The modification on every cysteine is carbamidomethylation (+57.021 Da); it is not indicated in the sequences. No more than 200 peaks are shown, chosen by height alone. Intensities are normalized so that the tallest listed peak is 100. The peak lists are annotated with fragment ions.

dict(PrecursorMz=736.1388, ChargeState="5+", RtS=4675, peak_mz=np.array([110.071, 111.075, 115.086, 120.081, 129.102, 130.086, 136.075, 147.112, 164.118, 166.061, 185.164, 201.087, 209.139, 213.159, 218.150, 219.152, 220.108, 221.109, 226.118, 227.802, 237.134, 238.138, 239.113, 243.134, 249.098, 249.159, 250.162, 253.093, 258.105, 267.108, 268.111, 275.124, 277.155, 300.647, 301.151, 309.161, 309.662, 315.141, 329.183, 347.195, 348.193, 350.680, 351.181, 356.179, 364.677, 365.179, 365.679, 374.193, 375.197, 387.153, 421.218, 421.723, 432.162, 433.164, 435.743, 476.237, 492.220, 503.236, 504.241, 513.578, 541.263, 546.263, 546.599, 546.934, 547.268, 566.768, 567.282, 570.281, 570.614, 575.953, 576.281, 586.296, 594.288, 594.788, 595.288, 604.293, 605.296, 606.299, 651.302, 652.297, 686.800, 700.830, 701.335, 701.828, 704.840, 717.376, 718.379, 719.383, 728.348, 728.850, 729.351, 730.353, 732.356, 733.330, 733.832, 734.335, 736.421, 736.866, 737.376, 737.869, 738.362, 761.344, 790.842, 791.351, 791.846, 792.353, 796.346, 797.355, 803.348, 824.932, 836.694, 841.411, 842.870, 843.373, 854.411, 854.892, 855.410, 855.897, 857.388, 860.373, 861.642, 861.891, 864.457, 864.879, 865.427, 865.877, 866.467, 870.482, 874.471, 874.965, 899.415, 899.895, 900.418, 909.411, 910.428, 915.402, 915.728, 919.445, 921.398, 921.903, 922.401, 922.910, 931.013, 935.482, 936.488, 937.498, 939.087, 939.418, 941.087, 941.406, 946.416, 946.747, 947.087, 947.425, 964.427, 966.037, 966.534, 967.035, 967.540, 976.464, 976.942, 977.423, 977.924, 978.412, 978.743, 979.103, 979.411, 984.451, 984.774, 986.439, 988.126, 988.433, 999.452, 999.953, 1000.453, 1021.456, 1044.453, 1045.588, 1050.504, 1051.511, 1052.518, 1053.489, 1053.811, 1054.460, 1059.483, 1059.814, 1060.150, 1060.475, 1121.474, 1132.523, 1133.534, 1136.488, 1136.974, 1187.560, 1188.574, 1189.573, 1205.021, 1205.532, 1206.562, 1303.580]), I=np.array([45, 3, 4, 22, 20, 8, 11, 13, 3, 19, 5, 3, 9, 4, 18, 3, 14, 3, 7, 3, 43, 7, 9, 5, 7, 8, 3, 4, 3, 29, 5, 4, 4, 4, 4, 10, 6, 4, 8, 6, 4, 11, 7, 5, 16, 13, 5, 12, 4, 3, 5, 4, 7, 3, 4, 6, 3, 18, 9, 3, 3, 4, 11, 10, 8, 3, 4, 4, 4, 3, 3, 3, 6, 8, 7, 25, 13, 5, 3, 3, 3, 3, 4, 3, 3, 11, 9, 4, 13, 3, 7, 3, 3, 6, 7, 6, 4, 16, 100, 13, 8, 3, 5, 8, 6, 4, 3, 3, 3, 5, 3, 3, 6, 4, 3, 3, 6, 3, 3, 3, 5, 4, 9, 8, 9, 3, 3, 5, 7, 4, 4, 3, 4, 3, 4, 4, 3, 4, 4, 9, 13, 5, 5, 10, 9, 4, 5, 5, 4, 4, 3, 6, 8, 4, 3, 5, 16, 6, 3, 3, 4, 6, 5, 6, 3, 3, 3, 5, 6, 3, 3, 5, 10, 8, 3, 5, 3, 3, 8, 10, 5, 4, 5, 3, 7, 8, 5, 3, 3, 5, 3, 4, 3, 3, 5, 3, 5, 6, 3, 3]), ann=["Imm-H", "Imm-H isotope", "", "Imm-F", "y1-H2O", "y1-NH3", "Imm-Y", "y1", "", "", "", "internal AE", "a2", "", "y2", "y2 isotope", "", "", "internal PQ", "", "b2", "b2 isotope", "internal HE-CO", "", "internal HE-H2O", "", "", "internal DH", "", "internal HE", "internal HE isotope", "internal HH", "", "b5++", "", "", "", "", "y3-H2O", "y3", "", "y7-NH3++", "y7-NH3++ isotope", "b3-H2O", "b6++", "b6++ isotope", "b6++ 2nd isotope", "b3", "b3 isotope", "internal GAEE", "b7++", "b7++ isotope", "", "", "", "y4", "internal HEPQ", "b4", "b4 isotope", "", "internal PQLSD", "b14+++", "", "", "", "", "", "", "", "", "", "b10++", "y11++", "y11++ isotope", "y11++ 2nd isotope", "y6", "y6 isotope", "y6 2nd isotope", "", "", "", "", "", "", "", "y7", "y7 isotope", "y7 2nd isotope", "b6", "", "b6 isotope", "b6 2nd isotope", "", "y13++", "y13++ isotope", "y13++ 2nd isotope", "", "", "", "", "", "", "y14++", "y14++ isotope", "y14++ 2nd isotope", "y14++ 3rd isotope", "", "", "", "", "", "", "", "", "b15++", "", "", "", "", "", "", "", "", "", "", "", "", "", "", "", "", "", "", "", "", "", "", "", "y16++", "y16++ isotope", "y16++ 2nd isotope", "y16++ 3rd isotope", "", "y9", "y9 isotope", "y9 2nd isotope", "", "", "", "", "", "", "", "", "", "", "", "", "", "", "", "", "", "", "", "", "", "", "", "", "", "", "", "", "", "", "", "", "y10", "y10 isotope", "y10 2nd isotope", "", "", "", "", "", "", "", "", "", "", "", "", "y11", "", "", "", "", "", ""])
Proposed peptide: VHHEPQLSDKVHNDAQNFDYDHDAFLGAEEAK [0.99]
Modified residues: none; Theoretical neutral mass: 3675.6615 Da; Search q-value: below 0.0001; Protein: Calumenin (Calu, O35887); Taxon: Mus musculus

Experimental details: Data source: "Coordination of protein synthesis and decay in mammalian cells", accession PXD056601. Sample: Mus musculus. Cleavage enzyme: trypsin. Spectra from Orbitrap Exploris 480, fragmentation method HCD.